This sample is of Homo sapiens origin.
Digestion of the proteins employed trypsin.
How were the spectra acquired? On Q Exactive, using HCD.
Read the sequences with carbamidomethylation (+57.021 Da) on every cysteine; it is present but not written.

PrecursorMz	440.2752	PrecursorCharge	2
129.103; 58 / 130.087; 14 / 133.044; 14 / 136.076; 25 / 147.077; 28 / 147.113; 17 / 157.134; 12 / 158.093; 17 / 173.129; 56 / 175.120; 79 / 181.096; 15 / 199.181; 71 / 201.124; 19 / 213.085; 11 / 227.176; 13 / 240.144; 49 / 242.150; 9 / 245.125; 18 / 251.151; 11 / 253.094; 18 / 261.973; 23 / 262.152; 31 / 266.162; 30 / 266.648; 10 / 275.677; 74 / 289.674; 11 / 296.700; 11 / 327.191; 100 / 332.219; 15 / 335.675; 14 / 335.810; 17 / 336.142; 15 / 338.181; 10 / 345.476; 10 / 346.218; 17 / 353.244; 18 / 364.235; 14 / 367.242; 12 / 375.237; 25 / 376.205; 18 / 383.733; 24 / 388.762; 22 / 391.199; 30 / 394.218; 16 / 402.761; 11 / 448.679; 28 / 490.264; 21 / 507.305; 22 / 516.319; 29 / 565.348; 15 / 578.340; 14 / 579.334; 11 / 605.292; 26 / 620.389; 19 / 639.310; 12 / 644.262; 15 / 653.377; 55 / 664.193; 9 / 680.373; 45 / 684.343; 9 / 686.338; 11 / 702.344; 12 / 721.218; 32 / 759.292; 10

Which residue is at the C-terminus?
Glycine (G).

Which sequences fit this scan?
LLHKQLAG - firm, 99%

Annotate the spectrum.
ion	m/z
y6²⁺	327.191
a2	199.181
y6	653.377
y5	516.319
y2	147.077
y7²⁺	383.733
internal LHKQ	507.305
b5	620.389
internal HKQ	394.218
b3	364.235
b2	227.176
b6²⁺	367.242
b7²⁺	402.761
y3-H2O	242.150

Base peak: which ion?
The peak at m/z 327.191 is y6²⁺: the last 6 residues (HKQLAG), charge 2+.